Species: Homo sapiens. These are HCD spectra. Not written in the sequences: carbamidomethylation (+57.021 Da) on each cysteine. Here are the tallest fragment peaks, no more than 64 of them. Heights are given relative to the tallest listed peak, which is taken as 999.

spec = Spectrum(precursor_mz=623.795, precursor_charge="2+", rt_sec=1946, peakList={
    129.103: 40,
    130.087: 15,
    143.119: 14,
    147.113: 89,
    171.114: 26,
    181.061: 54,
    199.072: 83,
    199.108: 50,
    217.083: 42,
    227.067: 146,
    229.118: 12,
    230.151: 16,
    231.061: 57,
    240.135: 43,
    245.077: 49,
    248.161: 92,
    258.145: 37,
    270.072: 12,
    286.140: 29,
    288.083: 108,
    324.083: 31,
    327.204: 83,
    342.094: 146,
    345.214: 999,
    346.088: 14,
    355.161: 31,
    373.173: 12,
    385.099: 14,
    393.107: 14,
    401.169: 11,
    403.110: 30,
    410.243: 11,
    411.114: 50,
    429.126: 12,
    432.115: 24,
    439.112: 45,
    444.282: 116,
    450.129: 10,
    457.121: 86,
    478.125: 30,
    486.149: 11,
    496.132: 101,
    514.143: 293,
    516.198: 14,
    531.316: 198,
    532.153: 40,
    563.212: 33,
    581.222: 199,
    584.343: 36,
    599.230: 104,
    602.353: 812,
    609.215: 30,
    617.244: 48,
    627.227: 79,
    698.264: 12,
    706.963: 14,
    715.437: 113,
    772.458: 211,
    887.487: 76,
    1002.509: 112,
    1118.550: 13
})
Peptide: EDDDGIASVPTK
Probability correct: 99%
Alternative assignments: n/a
Calculated monoisotopic mass: 1245.5725 Da | Bond coverage: 10 of 11 | Source protein: Polymerase delta-interacting protein 3 (POLDIP3, Q9BY77) | Organism: Homo sapiens | Neutral mass: 1245.575 Da | Residues the ladder does not order: E1-D2
Ions assigned: y1-H2O 129.103; y1-NH3 130.087; internal-GI-CO 143.119; y1 147.113; internal-GI 171.114; internal-PT 199.108; a2 217.083; b2-H2O 227.067; y2-H2O 230.151; internal-DD 231.061; internal-ASV-H2O 240.135; b2 245.077; y2 248.161; internal-ASV 258.145; internal-DGI 286.140; internal-DDG 288.083; y3-H2O 327.204; b3-H2O 342.094; y3 345.214; internal-DDD 346.088; internal-DDGI 401.169; internal-DDDG 403.110; y4 444.282; b4-H2O 457.121; b5-H2O 514.143; y5 531.316; b5 532.153; y6-H2O 584.343; y6 602.353; b6-H2O 627.227; b7-H2O 698.264; y7 715.437; y8 772.458; y9 887.487; y10 1002.509